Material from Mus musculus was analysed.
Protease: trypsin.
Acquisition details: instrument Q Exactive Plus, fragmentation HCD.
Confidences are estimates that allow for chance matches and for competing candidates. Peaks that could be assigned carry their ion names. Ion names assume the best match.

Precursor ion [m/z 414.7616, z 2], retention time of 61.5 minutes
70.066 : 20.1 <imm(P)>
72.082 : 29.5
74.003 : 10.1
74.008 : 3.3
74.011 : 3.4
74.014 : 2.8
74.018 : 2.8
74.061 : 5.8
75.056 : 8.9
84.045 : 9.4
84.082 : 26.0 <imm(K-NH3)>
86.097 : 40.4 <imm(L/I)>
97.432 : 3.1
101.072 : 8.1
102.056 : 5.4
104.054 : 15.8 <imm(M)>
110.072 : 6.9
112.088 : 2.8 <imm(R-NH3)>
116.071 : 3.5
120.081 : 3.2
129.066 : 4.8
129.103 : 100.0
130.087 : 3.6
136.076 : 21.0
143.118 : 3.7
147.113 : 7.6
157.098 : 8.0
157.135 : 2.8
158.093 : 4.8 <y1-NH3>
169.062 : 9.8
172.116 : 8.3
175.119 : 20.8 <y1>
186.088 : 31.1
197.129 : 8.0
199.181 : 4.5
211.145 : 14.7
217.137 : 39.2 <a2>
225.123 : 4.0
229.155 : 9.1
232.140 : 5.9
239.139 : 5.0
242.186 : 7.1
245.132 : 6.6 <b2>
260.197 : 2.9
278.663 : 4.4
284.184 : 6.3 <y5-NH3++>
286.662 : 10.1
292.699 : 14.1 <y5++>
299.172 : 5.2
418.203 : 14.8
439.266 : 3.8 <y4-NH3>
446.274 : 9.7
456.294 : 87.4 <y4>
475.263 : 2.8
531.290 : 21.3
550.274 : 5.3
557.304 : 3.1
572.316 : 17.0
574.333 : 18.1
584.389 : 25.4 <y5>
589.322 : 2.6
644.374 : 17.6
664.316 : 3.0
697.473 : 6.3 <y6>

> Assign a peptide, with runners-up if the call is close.
MLKPLAR
ID confidence: fairly confident

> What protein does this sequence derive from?
Acetyl-CoA acetyltransferase, cytosolic (Acat2, Q8CAY6), residues 273 to 279; it is shared, with other genes numbering 1.